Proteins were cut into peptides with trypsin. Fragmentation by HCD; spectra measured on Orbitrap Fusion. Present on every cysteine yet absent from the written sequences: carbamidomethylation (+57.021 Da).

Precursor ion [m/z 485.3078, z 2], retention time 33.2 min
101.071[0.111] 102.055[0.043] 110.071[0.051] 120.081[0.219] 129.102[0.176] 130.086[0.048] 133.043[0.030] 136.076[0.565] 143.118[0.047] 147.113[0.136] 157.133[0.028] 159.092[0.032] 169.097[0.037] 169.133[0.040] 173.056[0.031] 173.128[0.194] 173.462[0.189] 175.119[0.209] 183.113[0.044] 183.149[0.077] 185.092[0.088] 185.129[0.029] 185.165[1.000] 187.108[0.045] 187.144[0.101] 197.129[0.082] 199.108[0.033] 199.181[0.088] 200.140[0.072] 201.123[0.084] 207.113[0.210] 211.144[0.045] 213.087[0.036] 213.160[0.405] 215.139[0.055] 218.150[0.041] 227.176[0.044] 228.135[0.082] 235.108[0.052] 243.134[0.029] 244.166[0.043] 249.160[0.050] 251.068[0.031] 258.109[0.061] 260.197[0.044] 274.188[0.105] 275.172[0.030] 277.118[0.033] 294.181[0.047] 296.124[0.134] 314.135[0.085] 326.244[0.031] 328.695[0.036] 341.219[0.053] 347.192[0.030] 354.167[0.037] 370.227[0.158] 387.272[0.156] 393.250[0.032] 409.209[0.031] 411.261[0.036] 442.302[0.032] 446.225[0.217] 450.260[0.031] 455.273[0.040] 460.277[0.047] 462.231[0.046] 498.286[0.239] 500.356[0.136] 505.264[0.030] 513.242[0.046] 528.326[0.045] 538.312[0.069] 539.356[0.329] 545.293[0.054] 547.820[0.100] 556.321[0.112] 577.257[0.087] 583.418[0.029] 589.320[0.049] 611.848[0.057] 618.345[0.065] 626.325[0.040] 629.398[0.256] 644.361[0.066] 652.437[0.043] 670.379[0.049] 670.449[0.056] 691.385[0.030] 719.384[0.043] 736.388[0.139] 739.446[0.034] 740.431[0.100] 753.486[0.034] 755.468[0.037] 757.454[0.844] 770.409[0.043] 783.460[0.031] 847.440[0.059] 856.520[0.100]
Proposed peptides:
#1 LVQEILVR (confident)
PTMs: none
Calculated monoisotopic mass: 968.6019 Da
Precursor error: -0.8 ppm
Intensity explained: 37%
Measured neutral mass: 968.601 Da
Order not fixed by the main ion series: none
Peak assignments: imm(Q) at 101.071; imm(E) at 102.055; y1 at 175.119; a2 at 185.165; b2 at 213.160; y2 at 274.188; internal ILV at 326.244; b3 at 341.219; y6-H2O²⁺ at 370.227; y3 at 387.272; y4 at 500.356; y5 at 629.398; y6-H2O at 739.446; y6-NH3 at 740.431; y6 at 757.454; y7 at 856.520